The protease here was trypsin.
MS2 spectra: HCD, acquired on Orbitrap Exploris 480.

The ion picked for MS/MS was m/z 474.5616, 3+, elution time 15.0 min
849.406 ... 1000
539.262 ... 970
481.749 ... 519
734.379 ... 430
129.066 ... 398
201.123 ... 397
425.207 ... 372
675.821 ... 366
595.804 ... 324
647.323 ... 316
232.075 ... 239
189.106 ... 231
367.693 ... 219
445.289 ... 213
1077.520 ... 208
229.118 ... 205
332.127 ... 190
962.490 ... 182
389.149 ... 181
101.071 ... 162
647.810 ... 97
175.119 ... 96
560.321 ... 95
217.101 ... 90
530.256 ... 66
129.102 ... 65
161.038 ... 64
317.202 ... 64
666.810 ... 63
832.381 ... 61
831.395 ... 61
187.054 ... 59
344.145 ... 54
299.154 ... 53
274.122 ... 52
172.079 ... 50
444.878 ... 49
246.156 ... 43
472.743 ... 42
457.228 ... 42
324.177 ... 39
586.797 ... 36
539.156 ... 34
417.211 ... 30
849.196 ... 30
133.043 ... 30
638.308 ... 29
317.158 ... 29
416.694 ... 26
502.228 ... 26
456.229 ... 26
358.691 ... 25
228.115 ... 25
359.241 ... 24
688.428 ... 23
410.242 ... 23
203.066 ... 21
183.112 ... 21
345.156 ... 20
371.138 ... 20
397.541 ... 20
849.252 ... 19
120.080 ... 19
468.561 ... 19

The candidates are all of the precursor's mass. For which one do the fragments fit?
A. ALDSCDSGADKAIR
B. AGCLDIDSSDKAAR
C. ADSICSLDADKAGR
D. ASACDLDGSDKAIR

B

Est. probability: 99%
Labelled peaks: 175.119 y1; 246.156 y2; 445.289 y4; 560.321 y5; 324.177 y6^2+; 734.379 y7; 367.693 y7^2+; 849.406 y8; 425.207 y8^2+; 962.490 y9; 481.749 y9^2+; 1077.520 y10; 539.262 y10^2+; 595.804 y11^2+; 397.541 y11^3+; 675.821 y13^2+; 129.066 b2; 232.075 b3; 345.156 b4; 358.691 y7-H2O^2+; 831.395 y8-H2O; 832.381 y8-NH3; 416.694 y8-NH3^2+; 472.743 y9-H2O^2+; 530.256 y10-H2O^2+; 586.797 y11-H2O^2+; 638.308 y12-H2O^2+; 666.810 y13-H2O^2+; 101.071 a2; 468.561 p-H2O^3+; 133.043 GC-CO internal; 161.038 GC internal; 189.106 CL-CO internal; 201.123 LD-CO internal; 203.066 DS internal; 217.101 CL internal; 229.118 LD internal; 274.122 GCL internal; 332.127 CLD internal; 344.145 DID internal; 389.149 GCLD internal; 457.228 LDID internal